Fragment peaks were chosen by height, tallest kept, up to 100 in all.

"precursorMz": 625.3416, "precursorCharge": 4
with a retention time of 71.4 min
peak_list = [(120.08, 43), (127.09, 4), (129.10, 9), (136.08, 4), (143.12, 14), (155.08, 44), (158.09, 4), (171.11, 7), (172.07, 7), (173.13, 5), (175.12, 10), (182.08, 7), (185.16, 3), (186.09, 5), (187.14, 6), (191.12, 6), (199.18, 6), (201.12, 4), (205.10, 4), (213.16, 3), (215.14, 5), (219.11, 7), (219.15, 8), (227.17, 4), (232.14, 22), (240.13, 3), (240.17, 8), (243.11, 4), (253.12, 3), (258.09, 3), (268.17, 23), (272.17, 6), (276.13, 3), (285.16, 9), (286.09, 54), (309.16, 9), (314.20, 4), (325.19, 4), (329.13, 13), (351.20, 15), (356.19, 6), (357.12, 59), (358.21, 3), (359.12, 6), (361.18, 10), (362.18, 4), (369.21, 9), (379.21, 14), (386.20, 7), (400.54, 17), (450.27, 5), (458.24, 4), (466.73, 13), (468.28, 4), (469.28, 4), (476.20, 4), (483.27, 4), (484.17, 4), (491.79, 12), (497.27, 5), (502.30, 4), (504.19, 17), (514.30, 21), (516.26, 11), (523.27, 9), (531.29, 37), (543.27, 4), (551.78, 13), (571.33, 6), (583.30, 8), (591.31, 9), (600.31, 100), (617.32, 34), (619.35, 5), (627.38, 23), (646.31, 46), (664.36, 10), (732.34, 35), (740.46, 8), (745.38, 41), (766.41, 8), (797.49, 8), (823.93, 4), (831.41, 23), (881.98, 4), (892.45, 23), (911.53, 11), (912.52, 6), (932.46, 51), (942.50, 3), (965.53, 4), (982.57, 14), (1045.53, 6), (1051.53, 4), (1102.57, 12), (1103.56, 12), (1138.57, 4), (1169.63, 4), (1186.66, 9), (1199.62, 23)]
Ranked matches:
1. KTANVILGNAFGIPGITVDTHFGR	0.99
Modified residues: none; Formula: C113H180N32O32; Error: -2.7 ppm; Bond coverage: 18 of 23; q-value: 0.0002; Protein's organism: Mycobacterium tuberculosis; Order not shown by the fragments: K1-V5, F11-G12
Assignments: 175.12 = y1, 232.14 = y2, 379.21 = y3, 516.26 = y4, 617.32 = y5, 309.16 = y5(2+), 732.34 = y6, 831.41 = y7, 932.46 = y8, 466.73 = y8(2+), 523.27 = y9(2+), 1102.57 = y10, 551.78 = y10(2+), 1199.62 = y11, 600.31 = y11(2+), 400.54 = y11(3+), 514.30 = b5, 627.38 = b6, 314.20 = b6(2+), 740.46 = b7, 797.49 = b8, 911.53 = b9, 982.57 = b10, 491.79 = b10(2+), 1186.66 = b12, 158.09 = y1-17, 362.18 = y3-17, 591.31 = y11-18(2+), 497.27 = b5-17, 965.53 = b10-17, 483.27 = b10-17(2+), 1169.63 = b12-17, 127.09 = int. PG-28, 143.12 = int. LG-28, 155.08 = int. PG, 171.11 = int. LG, 172.07 = int. GN, 173.13 = int. TV-28, 185.16 = int. VI-28, 186.09 = int. AN, 187.14 = int. IT-28, 191.12 = int. AF-28, 199.18 = int. IL-28, 201.12 = int. TV, 205.10 = int. FG, 213.16 = int. VI, 215.14 = int. IT, 219.11 = int. AF, 227.17 = int. IL, 243.11 = int. GNA, 268.17 = int. GIP, 276.13 = int. AFG, 285.16 = int. ANV, 325.19 = int. GIPG, 356.19 = int. LGNA, 369.21 = int. PGIT, 386.20 = int. TANV, 468.28 = int. PGITV, 583.30 = int. PGITVD, 120.08 = imm F, 912.52 = b9 M+1, 1103.56 = y10 M+1

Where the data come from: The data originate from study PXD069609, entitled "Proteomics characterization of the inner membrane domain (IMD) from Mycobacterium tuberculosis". Organism: Mycobacterium tuberculosis TBR27. Sample details: material: inner membrane domain fraction; medium: Middlebrook 7H9 with OADC. Proteolytic enzyme: trypsin. The experiment used Q Exactive as its mass spectrometer.